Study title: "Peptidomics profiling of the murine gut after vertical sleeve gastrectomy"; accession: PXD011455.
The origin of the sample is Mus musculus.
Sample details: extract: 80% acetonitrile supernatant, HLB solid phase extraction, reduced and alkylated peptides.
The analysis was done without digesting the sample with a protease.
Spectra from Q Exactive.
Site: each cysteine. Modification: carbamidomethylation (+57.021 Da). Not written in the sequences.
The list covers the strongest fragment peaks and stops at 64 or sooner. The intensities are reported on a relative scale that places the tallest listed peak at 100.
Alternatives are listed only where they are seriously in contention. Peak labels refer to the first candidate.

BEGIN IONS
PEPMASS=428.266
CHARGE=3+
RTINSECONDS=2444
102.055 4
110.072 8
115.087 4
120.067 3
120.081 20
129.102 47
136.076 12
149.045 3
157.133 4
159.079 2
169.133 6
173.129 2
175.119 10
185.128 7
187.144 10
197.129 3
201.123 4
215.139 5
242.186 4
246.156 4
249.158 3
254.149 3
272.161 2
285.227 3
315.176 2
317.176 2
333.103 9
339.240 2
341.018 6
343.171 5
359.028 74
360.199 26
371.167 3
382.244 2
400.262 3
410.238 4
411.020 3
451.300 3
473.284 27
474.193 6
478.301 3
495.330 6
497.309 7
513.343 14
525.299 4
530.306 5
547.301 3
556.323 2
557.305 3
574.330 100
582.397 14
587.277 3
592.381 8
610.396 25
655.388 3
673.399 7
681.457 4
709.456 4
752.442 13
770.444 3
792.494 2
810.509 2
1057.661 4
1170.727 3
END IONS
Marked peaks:
mz,ion
157.133,internal LA-CO
169.133,b3-H2O(2+)
173.129,internal VT-CO
175.119,y1
185.128,internal LA
187.144,internal TL-CO
197.129,internal PV
201.123,internal VT
215.139,internal TL
242.186,b2
246.156,y2
254.149,internal LAS-H2O
272.161,internal LAS
343.171,y3-NH3
360.199,y3
473.284,y4
495.330,b5-H2O
513.343,b5
525.299,internal PVTLN
556.323,y5-H2O
557.305,y5-NH3
574.330,y5
582.397,a6
592.381,b6-H2O
610.396,b6
655.388,y6-H2O
673.399,y6
709.456,b7
752.442,y7-H2O
770.444,y7
792.494,b8-H2O
810.509,b8
First choice: IKLASPVTLNAR
Probability correct: 0.98
Mods: none | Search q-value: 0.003